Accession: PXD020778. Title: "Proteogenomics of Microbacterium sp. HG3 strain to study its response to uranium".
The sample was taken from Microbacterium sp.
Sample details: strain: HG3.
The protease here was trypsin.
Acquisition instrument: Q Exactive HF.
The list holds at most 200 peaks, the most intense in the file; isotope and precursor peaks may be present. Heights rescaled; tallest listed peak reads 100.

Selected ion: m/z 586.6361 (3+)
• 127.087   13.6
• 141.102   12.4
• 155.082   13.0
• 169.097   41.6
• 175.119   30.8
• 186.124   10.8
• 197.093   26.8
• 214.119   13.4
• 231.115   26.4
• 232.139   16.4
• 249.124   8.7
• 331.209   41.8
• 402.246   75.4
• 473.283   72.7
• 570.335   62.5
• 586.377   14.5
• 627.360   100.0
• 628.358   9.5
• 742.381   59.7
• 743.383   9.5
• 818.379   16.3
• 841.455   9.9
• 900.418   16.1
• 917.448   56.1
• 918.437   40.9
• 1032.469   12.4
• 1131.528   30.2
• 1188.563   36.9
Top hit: VNGFRLDDVDGPAAVGR (confidence 0.99)
Theoretical neutral mass: 1756.8856 Da; Error: +0.5 ppm; Bond coverage: 10 of 16
Annotated peaks:
m/z 127.087: internal GP-CO
m/z 141.102: internal PA-CO
m/z 155.082: internal GP
m/z 169.097: internal PA
m/z 175.119: y1
m/z 186.124: a2
m/z 197.093: b2-NH3
m/z 214.119: b2
m/z 232.139: y2
m/z 331.209: y3
m/z 402.246: y4
m/z 473.283: y5
m/z 570.335: y6
m/z 627.360: y7
m/z 628.358: y7 iso1
m/z 742.381: y8
m/z 743.383: y8 iso1
m/z 841.455: y9
m/z 900.418: b8-NH3
m/z 917.448: b8
m/z 1188.563: b11